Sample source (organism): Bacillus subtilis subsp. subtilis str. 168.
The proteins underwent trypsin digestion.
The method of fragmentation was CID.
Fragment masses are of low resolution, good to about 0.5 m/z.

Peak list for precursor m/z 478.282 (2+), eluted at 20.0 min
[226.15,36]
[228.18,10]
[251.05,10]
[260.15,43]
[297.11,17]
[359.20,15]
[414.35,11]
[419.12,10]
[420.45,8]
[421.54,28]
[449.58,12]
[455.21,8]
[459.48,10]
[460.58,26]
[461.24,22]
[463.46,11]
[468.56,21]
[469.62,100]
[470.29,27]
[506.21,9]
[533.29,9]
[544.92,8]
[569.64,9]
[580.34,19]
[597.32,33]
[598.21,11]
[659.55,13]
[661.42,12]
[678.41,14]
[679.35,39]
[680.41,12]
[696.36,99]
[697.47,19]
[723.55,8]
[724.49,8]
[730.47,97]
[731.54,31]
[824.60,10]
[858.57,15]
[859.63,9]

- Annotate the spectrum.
  m/z 226.15: b2
m/z 260.15: y2
m/z 297.11: b3
m/z 359.20: y3
m/z 469.62: parent-H2O^2
m/z 580.34: b6-NH3
m/z 597.32: b6
m/z 598.21: b6+i
m/z 659.55: y6
m/z 678.41: b7-H2O
m/z 679.35: b7-NH3
m/z 680.41: b7-NH3+i
m/z 696.36: b7
m/z 697.47: b7+i
m/z 730.47: y7
m/z 731.54: y7+i
m/z 824.60: b8
m/z 858.57: y8
m/z 859.63: y8+i

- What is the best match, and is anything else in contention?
  #1 PQASNVVKL (confidence 0.99)

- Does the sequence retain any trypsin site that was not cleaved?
  Missed sites: 1, after K8.

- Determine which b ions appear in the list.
  b2, b3, b6, b7 and b8.